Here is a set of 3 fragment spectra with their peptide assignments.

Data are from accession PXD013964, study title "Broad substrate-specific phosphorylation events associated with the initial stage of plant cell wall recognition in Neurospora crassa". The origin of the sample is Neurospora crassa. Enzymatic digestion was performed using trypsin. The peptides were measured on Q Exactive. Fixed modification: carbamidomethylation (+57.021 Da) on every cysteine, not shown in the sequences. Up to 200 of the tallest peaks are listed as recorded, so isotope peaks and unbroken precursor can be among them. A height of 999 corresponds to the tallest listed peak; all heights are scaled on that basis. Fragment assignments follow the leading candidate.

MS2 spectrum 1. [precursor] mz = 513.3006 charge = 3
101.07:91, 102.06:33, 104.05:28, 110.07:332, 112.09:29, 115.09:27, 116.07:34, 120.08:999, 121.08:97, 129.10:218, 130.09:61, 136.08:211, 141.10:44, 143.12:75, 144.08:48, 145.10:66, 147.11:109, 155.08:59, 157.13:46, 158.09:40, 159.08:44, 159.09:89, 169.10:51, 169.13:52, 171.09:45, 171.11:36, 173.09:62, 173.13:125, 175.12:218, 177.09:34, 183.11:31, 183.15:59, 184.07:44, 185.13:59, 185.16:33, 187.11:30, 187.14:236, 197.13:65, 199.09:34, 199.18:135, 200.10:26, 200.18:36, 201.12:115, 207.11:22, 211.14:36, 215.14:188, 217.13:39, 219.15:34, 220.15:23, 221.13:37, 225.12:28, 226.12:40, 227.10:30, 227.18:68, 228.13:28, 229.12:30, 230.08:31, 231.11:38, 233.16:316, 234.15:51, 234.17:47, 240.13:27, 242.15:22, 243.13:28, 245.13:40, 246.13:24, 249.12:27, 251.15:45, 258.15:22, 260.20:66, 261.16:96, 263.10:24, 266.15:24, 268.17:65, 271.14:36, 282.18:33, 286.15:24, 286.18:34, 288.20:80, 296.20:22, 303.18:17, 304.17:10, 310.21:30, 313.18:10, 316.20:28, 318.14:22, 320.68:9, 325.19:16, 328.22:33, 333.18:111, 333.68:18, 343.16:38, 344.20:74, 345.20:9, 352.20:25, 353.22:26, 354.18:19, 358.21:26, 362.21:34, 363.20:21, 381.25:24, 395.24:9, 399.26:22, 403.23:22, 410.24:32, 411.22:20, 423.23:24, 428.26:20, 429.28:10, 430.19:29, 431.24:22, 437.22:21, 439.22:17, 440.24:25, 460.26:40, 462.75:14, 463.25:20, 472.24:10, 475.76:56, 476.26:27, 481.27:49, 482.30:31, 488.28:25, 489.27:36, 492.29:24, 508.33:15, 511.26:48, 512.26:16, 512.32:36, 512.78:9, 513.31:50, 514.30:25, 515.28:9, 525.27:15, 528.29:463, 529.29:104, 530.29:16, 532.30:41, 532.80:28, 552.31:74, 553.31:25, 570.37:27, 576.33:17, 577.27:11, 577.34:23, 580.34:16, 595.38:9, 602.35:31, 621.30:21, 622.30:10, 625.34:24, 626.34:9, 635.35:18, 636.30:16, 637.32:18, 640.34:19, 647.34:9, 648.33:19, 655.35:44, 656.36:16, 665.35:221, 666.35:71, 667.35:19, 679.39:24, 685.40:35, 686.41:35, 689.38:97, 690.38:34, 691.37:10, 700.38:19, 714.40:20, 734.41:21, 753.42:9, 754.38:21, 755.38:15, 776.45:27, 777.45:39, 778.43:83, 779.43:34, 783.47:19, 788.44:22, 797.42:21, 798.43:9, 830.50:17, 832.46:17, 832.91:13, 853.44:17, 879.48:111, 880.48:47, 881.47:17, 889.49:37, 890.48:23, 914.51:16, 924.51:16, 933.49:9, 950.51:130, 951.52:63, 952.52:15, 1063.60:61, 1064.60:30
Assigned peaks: 101.07 = imm. Q; 110.07 = imm. H; 112.09 = imm. R-NH3; 120.08 = imm. F; 121.08 = imm. F iso1; 145.10 = int(AT-CO); 155.08 = int(AT-H2O); 157.13 = int(LA-CO); 158.09 = y1-NH3; 173.09 = int(AT); 175.12 = y1; 185.13 = int(LA); 187.14 = int(TL-CO); 197.13 = int(TL-H2O); 199.18 = int(LL-CO); 200.18 = int(LL-CO) iso1; 215.14 = int(TL); 221.13 = int(FT-CO); 226.12 = int(PQ); 227.18 = int(LL); 231.11 = int(FT-H2O); 233.16 = a2; 234.17 = a2 iso1; 249.12 = int(FT); 251.15 = int(IH); 261.16 = b2; 268.17 = int(LAT-H2O); 286.15 = y2-NH3; 286.18 = int(LAT); 303.18 = y2; 310.21 = int(TLL-H2O); 328.22 = int(TLL); 333.18 = y5++; 333.68 = y5++ iso1; 344.20 = b3-H2O; 345.20 = b3-H2O iso1; 352.20 = int(TIH); 354.18 = int(PQQ); 362.21 = b3; 423.23 = int(ATIH); 431.24 = y3; 440.24 = y7++; 475.76 = y8++; 476.26 = int(IHPQ); 511.26 = y4-NH3; 528.29 = y4; 529.29 = y4 iso1; 530.29 = y4 iso2; 532.30 = y9++; 532.80 = y9++ iso1; 570.37 = b5-H2O; 648.33 = y5-NH3; 665.35 = y5; 666.35 = y5 iso1; 667.35 = y5 iso2; 778.43 = y6; 779.43 = y6 iso1; 879.48 = y7; 880.48 = y7 iso1; 933.49 = y8-NH3; 950.51 = y8; 951.52 = y8 iso1; 952.52 = y8 iso2; 1063.60 = y9; 1064.60 = y9 iso1
Proposed sequence: LFTLLATIHPQQR
Confidence: 0.99
Theoretical neutral mass: 1536.8776 Da
Intensity explained: 56%
Species: Neurospora crassa
Order not shown by the fragments: L1-F2

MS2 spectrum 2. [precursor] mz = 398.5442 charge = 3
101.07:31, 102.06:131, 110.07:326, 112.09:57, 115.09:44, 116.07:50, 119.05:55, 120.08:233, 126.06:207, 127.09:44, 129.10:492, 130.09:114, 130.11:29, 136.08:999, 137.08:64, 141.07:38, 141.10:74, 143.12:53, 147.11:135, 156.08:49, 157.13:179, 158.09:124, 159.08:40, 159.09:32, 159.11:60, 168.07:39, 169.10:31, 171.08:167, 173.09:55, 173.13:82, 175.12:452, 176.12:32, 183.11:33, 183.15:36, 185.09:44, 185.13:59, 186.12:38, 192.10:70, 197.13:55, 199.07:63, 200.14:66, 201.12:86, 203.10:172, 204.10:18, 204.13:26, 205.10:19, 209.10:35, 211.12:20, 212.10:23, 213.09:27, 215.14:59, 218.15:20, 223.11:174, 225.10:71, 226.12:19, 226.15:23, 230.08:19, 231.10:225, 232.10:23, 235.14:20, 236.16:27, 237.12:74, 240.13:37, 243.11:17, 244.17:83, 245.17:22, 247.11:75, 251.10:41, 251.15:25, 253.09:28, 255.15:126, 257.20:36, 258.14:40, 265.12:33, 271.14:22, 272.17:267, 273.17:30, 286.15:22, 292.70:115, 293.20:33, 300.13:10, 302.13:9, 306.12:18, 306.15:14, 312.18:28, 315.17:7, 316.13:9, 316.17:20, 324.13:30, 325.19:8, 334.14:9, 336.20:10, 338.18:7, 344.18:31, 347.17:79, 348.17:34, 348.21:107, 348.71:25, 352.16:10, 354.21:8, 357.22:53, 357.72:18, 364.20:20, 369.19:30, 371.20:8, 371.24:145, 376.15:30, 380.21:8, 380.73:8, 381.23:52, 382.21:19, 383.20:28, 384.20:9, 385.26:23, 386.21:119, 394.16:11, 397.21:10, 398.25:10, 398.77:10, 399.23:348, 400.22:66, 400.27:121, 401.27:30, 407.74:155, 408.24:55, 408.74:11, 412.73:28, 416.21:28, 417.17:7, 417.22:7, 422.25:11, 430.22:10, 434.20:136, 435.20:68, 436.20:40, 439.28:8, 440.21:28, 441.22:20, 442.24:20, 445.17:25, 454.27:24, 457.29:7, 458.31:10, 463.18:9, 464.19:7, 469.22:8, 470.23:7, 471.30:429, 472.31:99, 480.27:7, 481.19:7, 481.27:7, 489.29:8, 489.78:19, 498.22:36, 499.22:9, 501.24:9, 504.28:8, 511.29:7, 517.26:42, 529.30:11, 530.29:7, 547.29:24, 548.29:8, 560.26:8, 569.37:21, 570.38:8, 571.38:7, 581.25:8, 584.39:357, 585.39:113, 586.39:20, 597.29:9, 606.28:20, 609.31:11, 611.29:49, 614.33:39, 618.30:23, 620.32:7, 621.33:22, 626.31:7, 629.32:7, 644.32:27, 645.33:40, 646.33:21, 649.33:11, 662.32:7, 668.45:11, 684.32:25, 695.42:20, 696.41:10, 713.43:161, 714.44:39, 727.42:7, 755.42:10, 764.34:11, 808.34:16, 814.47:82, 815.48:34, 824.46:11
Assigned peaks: 102.06 = a1; 112.09 = imm. R-NH3; 136.08 = imm. Y; 137.08 = imm. Y iso1; 158.09 = y1-NH3; 175.12 = y1; 176.12 = y1 iso1; 199.07 = b2-H2O; 236.16 = y4++; 255.15 = y2-NH3; 272.17 = y2; 273.17 = y2 iso1; 292.70 = y5++; 293.20 = y5++ iso1; 344.18 = int(TEL); 348.21 = y6-H2O++; 348.71 = y6-H2O++ iso1; 357.22 = y6++; 357.72 = y6++ iso1; 376.15 = int(YTE-H2O); 394.16 = int(YTE); 407.74 = y7++; 408.24 = y7++ iso1; 408.74 = y7++ iso2; 454.27 = y4-NH3; 463.18 = b4-H2O; 471.30 = y4; 472.31 = y4 iso1; 480.27 = y8-H2O++; 481.19 = b4; 584.39 = y5; 585.39 = y5 iso1; 586.39 = y5 iso2; 695.42 = y6-H2O; 696.41 = y6-NH3; 713.43 = y6; 714.44 = y6 iso1; 814.47 = y7; 815.48 = y7 iso1
Proposed sequence: ESYTELAKPR
Confidence: 0.99
Theoretical neutral mass: 1192.6088 Da
Intensity explained: 38%
Species: Neurospora crassa
Order not shown by the fragments: E1-Y3, A7-K8

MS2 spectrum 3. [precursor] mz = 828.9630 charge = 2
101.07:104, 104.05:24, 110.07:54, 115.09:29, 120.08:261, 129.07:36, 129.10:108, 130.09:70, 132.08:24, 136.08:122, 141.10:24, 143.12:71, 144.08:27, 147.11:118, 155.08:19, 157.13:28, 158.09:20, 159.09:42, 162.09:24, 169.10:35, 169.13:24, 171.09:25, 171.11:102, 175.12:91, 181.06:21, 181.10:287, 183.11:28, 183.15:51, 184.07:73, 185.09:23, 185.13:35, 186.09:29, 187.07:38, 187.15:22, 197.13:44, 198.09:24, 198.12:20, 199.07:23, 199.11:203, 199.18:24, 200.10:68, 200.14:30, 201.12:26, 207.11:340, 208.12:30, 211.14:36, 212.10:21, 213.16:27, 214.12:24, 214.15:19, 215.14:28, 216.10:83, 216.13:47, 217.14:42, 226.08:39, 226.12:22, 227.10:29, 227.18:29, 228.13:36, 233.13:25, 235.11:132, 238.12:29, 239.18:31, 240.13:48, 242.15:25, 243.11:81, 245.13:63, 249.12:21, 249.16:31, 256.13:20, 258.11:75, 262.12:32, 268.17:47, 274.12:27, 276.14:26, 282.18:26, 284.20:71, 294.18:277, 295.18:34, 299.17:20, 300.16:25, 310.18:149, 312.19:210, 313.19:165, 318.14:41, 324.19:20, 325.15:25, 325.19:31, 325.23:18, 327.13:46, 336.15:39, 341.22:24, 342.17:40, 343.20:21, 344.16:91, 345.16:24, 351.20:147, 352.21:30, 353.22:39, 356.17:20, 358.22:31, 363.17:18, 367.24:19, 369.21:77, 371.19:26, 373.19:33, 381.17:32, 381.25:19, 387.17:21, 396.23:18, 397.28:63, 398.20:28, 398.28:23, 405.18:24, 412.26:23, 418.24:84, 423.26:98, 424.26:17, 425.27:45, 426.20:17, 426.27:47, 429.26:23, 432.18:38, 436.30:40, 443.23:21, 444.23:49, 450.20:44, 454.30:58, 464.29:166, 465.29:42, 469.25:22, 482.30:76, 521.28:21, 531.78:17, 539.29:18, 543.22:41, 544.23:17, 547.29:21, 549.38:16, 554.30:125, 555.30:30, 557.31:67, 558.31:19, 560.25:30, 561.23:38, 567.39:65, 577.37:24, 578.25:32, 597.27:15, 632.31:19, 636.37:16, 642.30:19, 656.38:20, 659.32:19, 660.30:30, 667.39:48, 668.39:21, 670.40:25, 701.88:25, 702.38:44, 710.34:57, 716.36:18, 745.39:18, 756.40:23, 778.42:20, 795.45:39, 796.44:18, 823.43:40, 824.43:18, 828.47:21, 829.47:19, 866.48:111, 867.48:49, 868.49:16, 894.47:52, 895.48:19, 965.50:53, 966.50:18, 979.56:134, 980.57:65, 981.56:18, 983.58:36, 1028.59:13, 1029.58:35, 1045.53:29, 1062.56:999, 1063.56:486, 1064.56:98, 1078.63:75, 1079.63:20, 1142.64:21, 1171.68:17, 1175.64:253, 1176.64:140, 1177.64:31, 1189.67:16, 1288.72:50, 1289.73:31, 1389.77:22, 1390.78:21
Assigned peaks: 136.08 = imm. Y; 143.12 = a2; 158.09 = y1-NH3; 171.11 = b2; 175.12 = y1; 240.13 = int(PAA); 268.17 = b3; 282.18 = int(LPA); 294.18 = int(LPT-H2O); 295.18 = int(LPT-H2O) iso1; 312.19 = int(LPT); 341.22 = a4; 351.20 = b4-H2O; 352.21 = b4-H2O iso1; 353.22 = int(LPAA); 369.21 = b4; 418.24 = y4; 425.27 = int(LPTI); 454.30 = a5; 464.29 = b5-H2O; 465.29 = b5-H2O iso1; 482.30 = b5; 531.78 = y10++; 547.29 = y5; 577.37 = b6-H2O; 710.34 = y6; 823.43 = y7; 824.43 = y7 iso1; 894.47 = y8; 965.50 = y9; 966.50 = y9 iso1; 1045.53 = y10-NH3; 1062.56 = y10; 1063.56 = y10 iso1; 1064.56 = y10 iso2; 1175.64 = y11; 1176.64 = y11 iso1; 1177.64 = y11 iso2; 1288.72 = y12; 1289.73 = y12 iso1; 1389.77 = y13; 1390.78 = y13 iso1
Proposed sequence: GLPTILPAALYEAATR
Confidence: 0.90
Theoretical neutral mass: 1655.9247 Da
Intensity explained: 38%
Species: Neurospora crassa
Order not shown by the fragments: G1-L2, A13-T15